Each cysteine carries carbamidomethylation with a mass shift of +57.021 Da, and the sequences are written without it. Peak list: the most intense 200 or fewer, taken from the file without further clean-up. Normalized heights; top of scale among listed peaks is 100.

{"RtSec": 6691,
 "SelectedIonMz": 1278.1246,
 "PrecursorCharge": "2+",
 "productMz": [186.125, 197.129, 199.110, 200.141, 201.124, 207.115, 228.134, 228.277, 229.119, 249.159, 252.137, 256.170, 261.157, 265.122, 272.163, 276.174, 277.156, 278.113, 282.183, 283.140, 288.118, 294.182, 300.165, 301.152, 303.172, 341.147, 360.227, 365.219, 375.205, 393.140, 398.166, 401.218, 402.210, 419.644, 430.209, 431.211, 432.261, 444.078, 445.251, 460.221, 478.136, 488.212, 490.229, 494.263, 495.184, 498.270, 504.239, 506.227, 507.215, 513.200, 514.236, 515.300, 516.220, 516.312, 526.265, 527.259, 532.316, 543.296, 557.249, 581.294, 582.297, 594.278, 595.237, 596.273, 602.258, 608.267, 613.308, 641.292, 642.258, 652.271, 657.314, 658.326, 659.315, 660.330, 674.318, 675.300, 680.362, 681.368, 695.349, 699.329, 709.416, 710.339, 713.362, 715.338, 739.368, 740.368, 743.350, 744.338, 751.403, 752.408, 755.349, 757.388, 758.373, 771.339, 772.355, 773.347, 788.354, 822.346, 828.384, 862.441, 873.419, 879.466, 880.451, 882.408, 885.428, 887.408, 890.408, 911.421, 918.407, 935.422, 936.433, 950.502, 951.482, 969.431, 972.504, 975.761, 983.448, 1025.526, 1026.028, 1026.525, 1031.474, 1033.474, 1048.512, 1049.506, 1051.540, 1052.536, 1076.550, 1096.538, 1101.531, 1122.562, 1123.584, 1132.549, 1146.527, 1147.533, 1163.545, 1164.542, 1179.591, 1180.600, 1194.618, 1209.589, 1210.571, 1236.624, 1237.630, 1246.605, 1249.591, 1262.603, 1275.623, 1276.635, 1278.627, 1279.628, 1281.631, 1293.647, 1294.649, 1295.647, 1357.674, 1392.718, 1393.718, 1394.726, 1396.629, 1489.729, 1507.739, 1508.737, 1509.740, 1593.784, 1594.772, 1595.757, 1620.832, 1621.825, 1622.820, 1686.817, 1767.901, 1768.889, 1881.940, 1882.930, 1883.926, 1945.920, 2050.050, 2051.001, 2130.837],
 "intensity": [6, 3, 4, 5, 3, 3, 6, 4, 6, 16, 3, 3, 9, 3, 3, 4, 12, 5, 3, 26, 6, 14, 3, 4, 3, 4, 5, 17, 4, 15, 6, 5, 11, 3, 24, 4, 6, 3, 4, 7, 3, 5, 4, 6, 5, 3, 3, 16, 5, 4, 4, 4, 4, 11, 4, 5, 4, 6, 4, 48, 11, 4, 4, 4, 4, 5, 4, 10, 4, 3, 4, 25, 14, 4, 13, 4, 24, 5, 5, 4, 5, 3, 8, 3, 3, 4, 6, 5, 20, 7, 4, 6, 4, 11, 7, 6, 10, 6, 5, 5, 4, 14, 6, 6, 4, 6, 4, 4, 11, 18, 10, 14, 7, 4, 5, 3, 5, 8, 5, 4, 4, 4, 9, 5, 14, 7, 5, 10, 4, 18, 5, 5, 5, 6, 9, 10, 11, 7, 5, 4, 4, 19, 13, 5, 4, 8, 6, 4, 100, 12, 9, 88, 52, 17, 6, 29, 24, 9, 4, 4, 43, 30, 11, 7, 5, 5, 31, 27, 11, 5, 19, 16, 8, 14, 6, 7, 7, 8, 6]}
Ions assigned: y2 +FK = 294.182; y3 +A = 365.219; y4 +E = 494.263; y5 +S = 581.294; y6 +V = 680.362; y7 +A = 751.403; y8 +Q = 879.466; y9 +A = 950.502; y10 +T = 1051.540; y12 +GA = 1179.591; y13 +G = 1236.624; y14 +G = 1293.647; y15 +V = 1392.718; y16 +D = 1507.739; y17 +L = 1620.832; y18 +F = 1767.901; y19 +N = 1881.940; y21 +PA = 2050.050; y21++ = 1025.526; b2 +LY = 277.156; b5 +GGD = 506.227; b7 +PA = 674.318; b8 +N = 788.354; b9 +F = 935.422; b10 +L = 1048.512; b11 +D = 1163.545; b12 +V = 1262.603; y2-H2O = 276.174; y8-NH3 = 862.441; y14-H2O = 1275.623; y16-H2O = 1489.729; b5-H2O = 488.212; b8-NH3 = 771.339; b9-NH3 = 918.407; b10-NH3 = 1031.474; b11-NH3 = 1146.527; a2 = 249.159; int. LD-CO = 201.124; int. LD = 229.119; int. YGG = 278.113; int. PAN = 283.140; int. SEA = 288.118; int. TAQ = 301.152; int. GDPA = 341.147; int. NFL = 375.205; int. YGGD = 393.140; int. DPAN = 398.166; int. PANF = 430.209; int. NFLD = 490.229; int. PANFL = 543.296; int. PANFLD = 658.326; int. PANF 13C = 431.211; y5 13C = 582.297; y6 13C = 681.368; y7 13C = 752.408; b9 13C = 936.433; y21++ 13C = 1026.028; y21++ 13C2 = 1026.525; y10 13C = 1052.536; b11-NH3 13C = 1147.533; b11 13C = 1164.542; y12 13C = 1180.600; y13 13C = 1237.630; y14-H2O 13C = 1276.635; y14 13C = 1294.649; y14 13C2 = 1295.647; y15 13C = 1393.718; y15 13C2 = 1394.726; y16 13C = 1508.737; y16 13C2 = 1509.740; y17 13C = 1621.825; y17 13C2 = 1622.820; y19 13C = 1882.930; y19 13C2 = 1883.926
Call: LYGGDPANFLDVGGGATAQAVSEAFK
Reliability: 0.99
Elemental formula: C114H171N29O38; Bonds covered: 19 of 25

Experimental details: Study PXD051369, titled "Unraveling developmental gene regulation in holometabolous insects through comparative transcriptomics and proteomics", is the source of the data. The biological source of the sample is Bombyx mori. Recorded for this sample: material: whole animal; time: egg, freshly laid (white); stage: egg. Enzyme used for proteolysis: trypsin. MS instrument: Orbitrap Exploris 480 | fragmentation: HCD.